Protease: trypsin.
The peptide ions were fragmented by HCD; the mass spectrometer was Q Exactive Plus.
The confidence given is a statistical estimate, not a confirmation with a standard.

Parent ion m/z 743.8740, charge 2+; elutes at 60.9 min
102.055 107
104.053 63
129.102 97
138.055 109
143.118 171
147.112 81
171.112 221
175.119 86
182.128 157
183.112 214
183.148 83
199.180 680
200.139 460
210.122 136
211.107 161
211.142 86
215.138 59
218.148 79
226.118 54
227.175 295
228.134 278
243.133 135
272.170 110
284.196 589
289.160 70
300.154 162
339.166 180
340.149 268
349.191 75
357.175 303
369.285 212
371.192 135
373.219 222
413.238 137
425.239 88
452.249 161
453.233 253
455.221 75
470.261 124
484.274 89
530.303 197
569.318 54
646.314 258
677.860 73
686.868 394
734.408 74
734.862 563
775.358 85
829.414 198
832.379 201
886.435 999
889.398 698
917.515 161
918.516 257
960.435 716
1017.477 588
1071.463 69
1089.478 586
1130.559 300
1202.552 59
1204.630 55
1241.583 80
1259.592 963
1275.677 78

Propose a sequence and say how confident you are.
QVELMGSPDQINR (90%)

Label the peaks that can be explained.
886.435 (y8), 1259.592 (y11), 1017.477 (y9), 734.862 (p-H2O 2+), 200.139 (a2), 357.175 (b3), 1130.559 (y10), 228.134 (b2), 340.149 (b3-NH3), 453.233 (b4-NH3), 829.414 (y7), 530.303 (y4), 339.166 (b3-H2O), 452.249 (b4-H2O), 211.107 (b2-NH3), 210.122 (b2-H2O), 243.133 (internal-EL), 470.261 (b4), 102.055 (immonium E), 175.119 (y1), 1241.583 (y11-H2O), 289.160 (y2), 104.053 (immonium M), 215.138 (internal-EL-CO)

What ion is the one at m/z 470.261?
m/z 470.261 = b4; the first 4 residues (QVEL), charge 1+.

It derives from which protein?
K Homology domain-containing protein (AXG93_1440s1180, A0A176W3H9), residues 225 to 237 (not unique: other genes encoding it, 1).

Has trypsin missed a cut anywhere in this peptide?
No missed cleavages.